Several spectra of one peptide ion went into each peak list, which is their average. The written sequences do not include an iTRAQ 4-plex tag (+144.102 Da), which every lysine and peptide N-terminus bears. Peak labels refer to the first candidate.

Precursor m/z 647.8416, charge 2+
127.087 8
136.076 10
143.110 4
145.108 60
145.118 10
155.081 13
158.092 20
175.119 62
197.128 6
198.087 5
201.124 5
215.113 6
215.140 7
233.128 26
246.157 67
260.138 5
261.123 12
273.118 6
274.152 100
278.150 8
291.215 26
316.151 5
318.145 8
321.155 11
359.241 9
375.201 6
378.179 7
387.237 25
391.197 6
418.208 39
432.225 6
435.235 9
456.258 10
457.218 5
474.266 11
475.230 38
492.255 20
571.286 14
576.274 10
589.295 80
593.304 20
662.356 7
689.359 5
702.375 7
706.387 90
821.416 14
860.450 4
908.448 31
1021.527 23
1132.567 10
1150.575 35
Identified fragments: 175.12 (y1 +R), 435.24 (y3 +PY), 492.26 (y4 +G), 593.30 (y5 +T), 706.39 (y6 +I), 821.42 (y7 +D), 908.45 (y8 +S), 1021.53 (y9 +I), 274.15 (b1 +E), 387.24 (b2 +I), 474.27 (b3 +S), 589.30 (b4 +D), 702.38 (b5 +I), 860.45 (b7 +TG), 158.09 (y1-17), 321.16 (y2-17), 418.21 (y3-17), 475.23 (y4-17), 576.27 (y5-17), 689.36 (y6-17), 456.26 (b3-18), 571.29 (b4-18), 246.16 (a1), 359.24 (a2), 127.09 (int(GP-28)), 155.08 (int(GP)), 197.13 (int(IT-18)), 201.12 (int(IS)), 215.14 (int(IT)), 233.13 (int(PY-28)), 261.12 (int(PY)), 316.15 (int(ISD)), 318.15 (int(GPY)), 136.08 (immonium Y), 145.11 (intact tag)
Putative peptide: EISDITGPYR
Confidence in the match: 99%
Runners-up: -
Chemical formula: C54[13C]3H91N14[15N]O19
Calculated monoisotopic mass: 1293.6687 Da
Protein match: Protein TIC 62, chloroplastic (TIC62, Q8H0U5)
Taxon: Arabidopsis thaliana

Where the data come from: The specimen is from Arabidopsis thaliana. For these spectra the fragmentation method was HCD.